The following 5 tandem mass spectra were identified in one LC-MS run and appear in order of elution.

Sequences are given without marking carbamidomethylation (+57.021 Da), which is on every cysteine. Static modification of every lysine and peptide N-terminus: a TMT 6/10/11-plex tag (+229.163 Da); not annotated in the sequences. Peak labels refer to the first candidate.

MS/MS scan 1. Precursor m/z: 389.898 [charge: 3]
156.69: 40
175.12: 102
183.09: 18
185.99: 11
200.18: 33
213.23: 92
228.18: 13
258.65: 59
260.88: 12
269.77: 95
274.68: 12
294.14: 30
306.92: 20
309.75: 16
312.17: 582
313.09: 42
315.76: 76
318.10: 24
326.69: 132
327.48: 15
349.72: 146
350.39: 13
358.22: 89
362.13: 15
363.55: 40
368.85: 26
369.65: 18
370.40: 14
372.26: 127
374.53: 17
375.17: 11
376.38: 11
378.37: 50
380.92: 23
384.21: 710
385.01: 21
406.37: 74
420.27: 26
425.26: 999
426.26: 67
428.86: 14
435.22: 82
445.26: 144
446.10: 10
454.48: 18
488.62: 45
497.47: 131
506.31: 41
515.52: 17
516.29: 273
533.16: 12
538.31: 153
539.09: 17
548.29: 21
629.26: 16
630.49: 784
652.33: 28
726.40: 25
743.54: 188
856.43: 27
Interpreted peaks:
- 156.69: y2++
- 175.12: y1+
- 213.23: y3++
- 294.14: y2-H2O+
- 312.17: y2+
- 358.22: a1+
- 372.26: b4++
- 384.21: precursor-H2O+++
- 425.26: y3+
- 426.26: y3+ isotope
- 497.47: b6++
- 726.40: b4-NH3+
- 743.54: b4+
- 856.43: b5+
Proposed sequence: REVEIHR 85% / another sequence or form 15%

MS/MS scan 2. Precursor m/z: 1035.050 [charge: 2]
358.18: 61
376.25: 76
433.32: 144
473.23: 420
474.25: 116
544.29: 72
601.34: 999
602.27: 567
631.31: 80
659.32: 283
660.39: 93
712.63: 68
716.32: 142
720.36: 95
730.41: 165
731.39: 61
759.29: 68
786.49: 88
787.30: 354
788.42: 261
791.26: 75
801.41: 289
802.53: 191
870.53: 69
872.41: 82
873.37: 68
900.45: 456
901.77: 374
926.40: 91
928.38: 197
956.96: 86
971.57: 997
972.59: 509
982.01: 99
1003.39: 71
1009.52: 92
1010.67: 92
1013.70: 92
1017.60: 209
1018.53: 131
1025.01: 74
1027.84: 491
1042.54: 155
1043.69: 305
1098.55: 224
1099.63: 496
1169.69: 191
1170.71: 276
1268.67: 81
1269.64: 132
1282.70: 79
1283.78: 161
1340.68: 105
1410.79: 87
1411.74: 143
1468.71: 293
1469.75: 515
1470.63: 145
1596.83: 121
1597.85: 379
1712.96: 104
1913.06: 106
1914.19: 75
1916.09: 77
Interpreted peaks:
- 358.18: b1+
- 376.25: y1+
- 433.32: y2+
- 473.23: b2+
- 474.25: b2+ isotope
- 601.34: y4+
- 631.31: a4+
- 659.32: b4+
- 660.39: b4+ isotope
- 716.32: b5+
- 730.41: y5+
- 731.39: y5+ isotope
- 759.29: a6+
- 787.30: b6+
- 801.41: y6+
- 802.53: y6+ isotope
- 872.41: a7+
- 900.45: b7+
- 971.57: b8+
- 972.59: b8+ isotope
- 1009.52: y8-H2O+
- 1042.54: b9+
- 1098.55: y9+
- 1169.69: y10+
- 1268.67: b11+
- 1282.70: y11+
- 1410.79: y13+
- 1468.71: b13+
- 1596.83: y15+
Proposed sequence: QDGEGALAAPEAEPAGK 99%

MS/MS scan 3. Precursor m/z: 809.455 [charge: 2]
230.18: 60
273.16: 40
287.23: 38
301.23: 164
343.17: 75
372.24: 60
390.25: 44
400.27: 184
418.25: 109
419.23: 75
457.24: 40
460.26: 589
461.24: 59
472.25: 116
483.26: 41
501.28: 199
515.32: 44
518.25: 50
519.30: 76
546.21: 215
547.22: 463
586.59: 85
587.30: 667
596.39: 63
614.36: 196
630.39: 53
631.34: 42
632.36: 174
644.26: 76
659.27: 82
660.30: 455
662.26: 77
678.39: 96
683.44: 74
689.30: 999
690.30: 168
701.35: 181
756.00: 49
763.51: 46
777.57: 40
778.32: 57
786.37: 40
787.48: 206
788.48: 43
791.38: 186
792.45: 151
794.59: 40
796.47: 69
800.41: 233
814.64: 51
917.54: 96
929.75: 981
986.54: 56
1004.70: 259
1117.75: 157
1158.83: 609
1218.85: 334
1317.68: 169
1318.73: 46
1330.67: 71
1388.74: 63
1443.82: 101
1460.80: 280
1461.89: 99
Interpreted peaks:
- 273.16: a1+
- 301.23: b1+
- 372.24: a2+
- 400.27: b2+
- 460.26: y4+
- 461.24: y4+ isotope
- 483.26: b3-H2O+
- 501.28: b3+
- 586.59: a4+
- 596.39: b4-H2O+
- 614.36: b4+
- 632.36: y6+
- 659.27: y13++
- 683.44: b5-H2O+
- 689.30: y7+
- 690.30: y7+ isotope
- 701.35: b5+
- 787.48: y8-NH3+
- 788.48: y8-NH3+ isotope
- 796.47: b6-H2O+
- 800.41: precursor-H2O++
- 814.64: b6+
- 917.54: y9+
- 929.75: b7+
- 1004.70: y10+
- 1117.75: y11+
- 1158.83: b10+
- 1218.85: y12+
- 1317.68: y13+
- 1318.73: y13+ isotope
- 1330.67: b12+
- 1443.82: b13+
Proposed sequence: AVTLSLDGGDTAIR 99%

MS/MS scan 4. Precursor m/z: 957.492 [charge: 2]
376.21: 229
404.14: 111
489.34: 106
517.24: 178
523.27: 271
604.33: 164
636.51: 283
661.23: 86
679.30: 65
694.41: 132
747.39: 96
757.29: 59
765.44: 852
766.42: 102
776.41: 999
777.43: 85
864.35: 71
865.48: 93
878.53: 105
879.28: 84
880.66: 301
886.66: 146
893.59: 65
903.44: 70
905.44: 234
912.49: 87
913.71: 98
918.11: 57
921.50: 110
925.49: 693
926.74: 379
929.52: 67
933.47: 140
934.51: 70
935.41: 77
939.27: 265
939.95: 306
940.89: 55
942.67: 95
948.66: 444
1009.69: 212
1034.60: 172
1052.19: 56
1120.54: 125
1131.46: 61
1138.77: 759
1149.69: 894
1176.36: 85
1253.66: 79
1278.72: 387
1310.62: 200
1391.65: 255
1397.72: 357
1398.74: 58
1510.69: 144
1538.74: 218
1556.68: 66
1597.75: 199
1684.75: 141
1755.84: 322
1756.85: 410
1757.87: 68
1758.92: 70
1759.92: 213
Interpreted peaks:
- 376.21: y1+ or a2+
- 404.14: b2+
- 489.34: a3+
- 517.24: b3+
- 523.27: y2+
- 604.33: b4+
- 636.51: y3+
- 661.23: b5+
- 765.44: y4+
- 766.42: y4+ isotope
- 776.41: b6+
- 777.43: b6+ isotope
- 880.66: y5+
- 905.44: b7+
- 948.66: precursor-H2O++
- 1009.69: y6+
- 1034.60: b8+
- 1120.54: y7-H2O+
- 1131.46: b9-H2O+
- 1138.77: y7+
- 1149.69: b9+
- 1253.66: y8+
- 1278.72: b10+
- 1310.62: y9+
- 1391.65: b11+
- 1397.72: y10+
- 1398.74: y10+ isotope
- 1510.69: y11+
- 1538.74: b12+
- 1597.75: y12+
Proposed sequence: SSLSGDEEDELFK 99%

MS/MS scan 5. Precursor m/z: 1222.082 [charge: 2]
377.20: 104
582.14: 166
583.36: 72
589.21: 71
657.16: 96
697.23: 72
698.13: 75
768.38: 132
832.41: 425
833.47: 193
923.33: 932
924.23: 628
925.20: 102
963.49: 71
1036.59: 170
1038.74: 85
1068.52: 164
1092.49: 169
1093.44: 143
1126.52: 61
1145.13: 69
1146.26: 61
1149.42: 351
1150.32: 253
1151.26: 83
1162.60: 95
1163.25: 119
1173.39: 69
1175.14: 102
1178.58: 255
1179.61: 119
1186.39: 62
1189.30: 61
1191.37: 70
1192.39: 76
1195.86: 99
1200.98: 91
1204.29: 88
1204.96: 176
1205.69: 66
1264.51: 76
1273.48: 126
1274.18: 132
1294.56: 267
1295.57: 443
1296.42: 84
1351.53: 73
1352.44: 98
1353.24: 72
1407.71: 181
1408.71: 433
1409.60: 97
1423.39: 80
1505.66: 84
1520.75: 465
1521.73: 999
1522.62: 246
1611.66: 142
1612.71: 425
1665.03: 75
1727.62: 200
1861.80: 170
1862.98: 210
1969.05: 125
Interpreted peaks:
- 377.20: b1+
- 582.14: y4+
- 589.21: b3+
- 697.23: y5+
- 832.41: b5+
- 833.47: b5+ isotope
- 923.33: y7+
- 924.23: y7+ isotope
- 963.49: b6+
- 1036.59: y8+
- 1092.49: b7+
- 1093.44: b7+ isotope
- 1149.42: y9+
- 1150.32: y9+ isotope
- 1162.60: b8-NH3+
- 1264.51: y10+
- 1294.56: b9+
- 1351.53: y11+
- 1407.71: b10+
- 1520.75: b11+
- 1611.66: y13+
- 1861.80: b14+
- 1862.98: b14+ isotope
Proposed sequence: FVLQDMESDIIPEDYDER 99%

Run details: Taxonomy: Homo sapiens. Conditions of this sample: material: bronchoalveolar lavage fluid supernatant; mixed groups: active TB pretreatment and end of treatment in one TMT set; extract: albumin and IgG depleted, C18 StageTip fractionated peptides; fraction: fraction 2. Peptides were produced with trypsin as the protease. Spectra were recorded on Orbitrap Fusion Lumos using CID fragmentation. Fragment m/z values are accurate only to about 0.5.